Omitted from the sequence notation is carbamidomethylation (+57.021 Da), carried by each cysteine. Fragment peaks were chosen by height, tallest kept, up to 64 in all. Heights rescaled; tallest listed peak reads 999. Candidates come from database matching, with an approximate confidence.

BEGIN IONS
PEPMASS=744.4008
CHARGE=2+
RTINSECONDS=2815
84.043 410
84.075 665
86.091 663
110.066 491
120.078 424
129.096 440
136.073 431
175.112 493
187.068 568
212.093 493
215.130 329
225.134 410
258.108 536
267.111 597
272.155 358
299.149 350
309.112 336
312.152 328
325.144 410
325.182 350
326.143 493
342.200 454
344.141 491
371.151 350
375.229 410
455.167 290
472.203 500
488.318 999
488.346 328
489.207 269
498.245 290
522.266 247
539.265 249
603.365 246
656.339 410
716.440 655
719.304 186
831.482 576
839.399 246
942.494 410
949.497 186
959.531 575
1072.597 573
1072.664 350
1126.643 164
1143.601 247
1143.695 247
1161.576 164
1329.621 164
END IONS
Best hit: GTGEAIQDLDLLSR, very strong, 99%
Mass error: +16.3 ppm
Matched intensity: 41%
Cleavages seen: 9 of 13
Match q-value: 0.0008
Residues whose order the peaks leave open: G1-E4, L12-S13
Fragment assignments: 175.112 (y1+); 375.229 (y3+); 488.318 (y4+); 603.365 (y5+); 716.440 (y6+); 831.482 (y7+); 959.531 (y8+); 1072.597 (y9+); 1143.601 (y10+); 942.494 (y8-NH3+); 1126.643 (y10-NH3+); 656.339 (y12-H2O++); 258.108 (internal GEA); 342.200 (internal LDL); 344.141 (internal DLD); 472.203 (internal QDLD); 84.043 (immonium E-H2O)

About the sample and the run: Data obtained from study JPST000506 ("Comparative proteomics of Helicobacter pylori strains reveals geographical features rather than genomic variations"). Recorded for this sample: organism: Helicobacter pylori. Digestion: trypsin.